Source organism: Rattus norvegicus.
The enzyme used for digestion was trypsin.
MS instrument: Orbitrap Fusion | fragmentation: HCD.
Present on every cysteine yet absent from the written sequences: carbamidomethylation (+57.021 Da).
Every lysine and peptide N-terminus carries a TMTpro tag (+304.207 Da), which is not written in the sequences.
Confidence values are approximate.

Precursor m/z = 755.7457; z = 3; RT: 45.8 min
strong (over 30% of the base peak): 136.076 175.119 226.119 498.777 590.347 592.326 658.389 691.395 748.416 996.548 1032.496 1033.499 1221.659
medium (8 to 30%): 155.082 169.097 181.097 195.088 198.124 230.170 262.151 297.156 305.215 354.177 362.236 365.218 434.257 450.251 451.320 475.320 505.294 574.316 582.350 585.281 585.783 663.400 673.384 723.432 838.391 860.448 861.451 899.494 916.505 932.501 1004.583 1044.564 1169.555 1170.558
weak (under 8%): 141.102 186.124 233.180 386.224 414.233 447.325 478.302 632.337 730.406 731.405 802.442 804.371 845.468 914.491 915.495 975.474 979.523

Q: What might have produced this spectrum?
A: EASVGPAQPQPPAVIQESR
ID confidence: 0.99

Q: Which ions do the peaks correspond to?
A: 175.119 [y1], 226.119 [int GPA], 262.151 [y2], 297.156 [int PAQ], 305.215 [whole tag], 354.177 [int QPQ], 365.218 [int PPAV], 434.257 [b1], 450.251 [y8^2], 478.302 [int PPAVI], 498.777 [y9^2], 505.294 [b2], 574.316 [b3-H2O], 592.326 [b3], 632.337 [y5], 663.400 [a4], 673.384 [b4-H2O], 691.395 [b4], 730.406 [b5-H2O], 731.405 [y6], 748.416 [b5], 802.442 [y7], 845.468 [b6], 899.494 [y8], 916.505 [b7], 979.523 [y9-NH3], 996.548 [y9], 1044.564 [b8], 1221.659 [y11]